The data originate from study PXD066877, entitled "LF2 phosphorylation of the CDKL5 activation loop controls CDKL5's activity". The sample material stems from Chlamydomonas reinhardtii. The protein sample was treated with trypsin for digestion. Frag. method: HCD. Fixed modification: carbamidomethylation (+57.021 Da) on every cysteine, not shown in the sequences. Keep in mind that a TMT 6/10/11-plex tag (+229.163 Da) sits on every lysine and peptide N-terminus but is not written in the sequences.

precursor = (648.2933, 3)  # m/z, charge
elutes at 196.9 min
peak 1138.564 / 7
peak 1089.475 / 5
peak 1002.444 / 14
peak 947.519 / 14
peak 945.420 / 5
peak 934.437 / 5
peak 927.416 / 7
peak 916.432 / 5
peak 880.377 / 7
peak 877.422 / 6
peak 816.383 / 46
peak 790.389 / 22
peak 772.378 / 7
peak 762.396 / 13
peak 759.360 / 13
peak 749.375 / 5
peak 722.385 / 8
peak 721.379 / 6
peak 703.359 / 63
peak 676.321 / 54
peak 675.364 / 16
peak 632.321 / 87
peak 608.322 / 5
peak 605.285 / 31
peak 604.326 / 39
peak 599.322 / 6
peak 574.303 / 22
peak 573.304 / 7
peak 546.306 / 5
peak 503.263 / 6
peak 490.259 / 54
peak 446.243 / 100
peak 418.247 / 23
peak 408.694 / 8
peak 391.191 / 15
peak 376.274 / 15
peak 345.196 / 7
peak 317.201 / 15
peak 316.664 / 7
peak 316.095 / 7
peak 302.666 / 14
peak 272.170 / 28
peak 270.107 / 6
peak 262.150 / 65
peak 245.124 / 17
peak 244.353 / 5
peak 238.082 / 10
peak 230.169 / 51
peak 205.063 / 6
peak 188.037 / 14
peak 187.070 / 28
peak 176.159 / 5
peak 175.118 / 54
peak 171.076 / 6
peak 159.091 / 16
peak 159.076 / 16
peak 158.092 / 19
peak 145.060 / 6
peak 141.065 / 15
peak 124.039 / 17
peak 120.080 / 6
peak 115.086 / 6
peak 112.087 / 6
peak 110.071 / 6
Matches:
1) SEWASSGEGM[Oxidation]ADVESR (prob. 0.99)
Calculated mass: 1941.8577 Da
Cleavages seen: 14 of 15
Source protein: Uncharacterized protein (CHLRE_07g325751v5, A0A2K3DJH0)
Protein positions: 119-134
Neutral mass: 1941.858 Da
Stretches of unproven order: G9-M10
Explained peaks: 112.09 [imm(R-NH3)] | 141.07 [internal-AS-H2O] | 145.06 [internal-SG] | 158.09 [y1-NH3] | 159.08 [internal-AS] | 159.09 [imm(W)] | 175.12 [y1] | 187.07 [internal-GE] | 205.06 [internal-GM[Oxidation]] | 230.17 [cleaved tag] | 245.12 [y2-NH3] | 262.15 [y2] | 317.20 [b1] | 391.19 [y3] | 418.25 [a2] | 446.24 [b2] | 490.26 [y4] | 604.33 [a3] | 605.29 [y5] | 632.32 [b3] | 675.36 [a4] | 676.32 [y6] | 703.36 [b4] | 759.36 [y7-CH4SO] | 762.40 [a5] | 772.38 [b5-H2O] | 790.39 [b5] | 816.38 [y8-CH4SO] | 877.42 [b6] | 880.38 [y8] | 916.43 [b7-H2O] | 934.44 [b7] | 945.42 [y9-CH4SO] | 1002.44 [y10-CH4SO] | 1089.48 [y11-CH4SO]